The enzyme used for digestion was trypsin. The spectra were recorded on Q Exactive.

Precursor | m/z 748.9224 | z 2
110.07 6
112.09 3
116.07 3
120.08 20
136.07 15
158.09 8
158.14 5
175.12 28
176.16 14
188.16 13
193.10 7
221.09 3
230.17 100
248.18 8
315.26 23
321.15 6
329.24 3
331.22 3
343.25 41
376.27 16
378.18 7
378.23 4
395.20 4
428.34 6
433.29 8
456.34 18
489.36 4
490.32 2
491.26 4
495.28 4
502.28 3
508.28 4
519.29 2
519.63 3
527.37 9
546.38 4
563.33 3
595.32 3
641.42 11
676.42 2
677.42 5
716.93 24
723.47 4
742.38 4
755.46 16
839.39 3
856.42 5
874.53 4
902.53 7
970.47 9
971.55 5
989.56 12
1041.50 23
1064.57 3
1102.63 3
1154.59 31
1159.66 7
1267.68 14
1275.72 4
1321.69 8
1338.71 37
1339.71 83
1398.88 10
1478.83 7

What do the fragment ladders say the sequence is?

Given a precursor m/z of 748.9224 and a charge of 2+, the neutral mass equals 1495.830 Da.

The y series is read from the C-terminus and starts from water plus a proton (19.018):
y1 175.12: +156.10 = R
y3 395.20: +220.08 = possibly G + Y (order not shown)
y4 508.28: +113.08 = L/I
y5 595.32: +87.04 = S
y6 742.38: +147.06 = F
y7 856.42: +114.04 = N
y8 970.47: +114.05 = N
y9 1041.50: +71.03 = A
y10 1154.59: +113.09 = L/I
Remaining mass between the last y ion and MH+: 342.25 = L/I with the terminal +229.16

Reading from the N-terminal end, the b series starts at a proton (1.007):
b1 343.25: +342.24 = L/I with the terminal +229.16
b2 456.34: +113.09 = L/I
b3 527.37: +71.03 = A
b4 641.42: +114.05 = N
b5 755.46: +114.04 = N
b6 902.53: +147.07 = F
b7 989.56: +87.03 = S
b8 1102.63: +113.07 = L/I
b9 1159.66: +57.03 = G
Gap between the last b ion and the whole peptide (MH+, less water): 319.17 = possibly R + Y (order not shown)

b 1159.66 plus y 175.12 differs from the neutral mass plus two protons by 163.06 = Y

The assignment is [+229.1629]-LIANNFSLGYR, and calculation gives its mass as 1495.835 Da. Telling L from I takes more than these masses.

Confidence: confident
Marked peaks:
| m/z | ion |
|---|---|
| 112.09 | imm R-17 |
| 120.08 | imm F |
| 136.07 | imm Y |
| 158.09 | y1-17 |
| 175.12 | y1 |
| 193.10 | GY-28 internal |
| 221.09 | GY internal |
| 230.17 | whole tag |
| 315.26 | a1 |
| 321.15 | y2-17 |
| 343.25 | b1 |
| 378.18 | y3-17 |
| 395.20 | y3 |
| 428.34 | a2 |
| 456.34 | b2 |
| 491.26 | y4-17 |
| 508.28 | y4 |
| 527.37 | b3 |
| 595.32 | y5 |
| 641.42 | b4 |
| 742.38 | y6 |
| 755.46 | b5 |
| 839.39 | y7-17 |
| 856.42 | y7 |
| 874.53 | a6 |
| 902.53 | b6 |
| 970.47 | y8 |
| 971.55 | b7-18 |
| 989.56 | b7 |
| 1041.50 | y9 |
| 1102.63 | b8 |
| 1154.59 | y10 |
| 1159.66 | b9 |